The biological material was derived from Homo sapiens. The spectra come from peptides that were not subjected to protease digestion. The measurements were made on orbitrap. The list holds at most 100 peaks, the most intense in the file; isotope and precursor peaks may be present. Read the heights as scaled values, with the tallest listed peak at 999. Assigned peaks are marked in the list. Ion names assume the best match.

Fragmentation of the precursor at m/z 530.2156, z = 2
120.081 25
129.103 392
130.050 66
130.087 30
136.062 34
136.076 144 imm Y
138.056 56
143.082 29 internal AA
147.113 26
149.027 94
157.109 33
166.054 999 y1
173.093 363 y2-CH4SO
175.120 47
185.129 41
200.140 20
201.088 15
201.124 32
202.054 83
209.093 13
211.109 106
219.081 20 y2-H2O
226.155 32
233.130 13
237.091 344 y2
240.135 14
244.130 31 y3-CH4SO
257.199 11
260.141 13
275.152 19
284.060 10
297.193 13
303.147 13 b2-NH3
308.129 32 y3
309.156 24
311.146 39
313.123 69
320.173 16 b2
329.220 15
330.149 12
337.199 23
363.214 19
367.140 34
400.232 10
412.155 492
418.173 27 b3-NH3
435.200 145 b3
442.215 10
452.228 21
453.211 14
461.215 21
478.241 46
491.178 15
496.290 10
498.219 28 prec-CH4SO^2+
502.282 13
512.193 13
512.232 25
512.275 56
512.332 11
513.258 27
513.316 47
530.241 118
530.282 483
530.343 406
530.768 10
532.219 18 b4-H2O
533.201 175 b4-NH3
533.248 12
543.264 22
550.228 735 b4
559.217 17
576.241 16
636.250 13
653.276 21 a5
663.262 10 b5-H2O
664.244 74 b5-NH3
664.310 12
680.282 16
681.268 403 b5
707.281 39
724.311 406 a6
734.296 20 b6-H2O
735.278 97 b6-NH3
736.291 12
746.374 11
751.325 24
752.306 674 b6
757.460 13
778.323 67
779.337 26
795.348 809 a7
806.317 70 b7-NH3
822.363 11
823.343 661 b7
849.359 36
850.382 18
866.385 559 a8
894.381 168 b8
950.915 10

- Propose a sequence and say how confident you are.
  RYDDMAAAM[+15.9949] (0.99)

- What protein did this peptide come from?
  14-3-3 protein gamma (YWHAG, P61981), residues 19 to 27; the same sequence is also encoded elsewhere (other genes: 1).

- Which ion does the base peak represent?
  The peak at m/z 166.054 is the ion y1, which here means the last residue (M), charge 1+.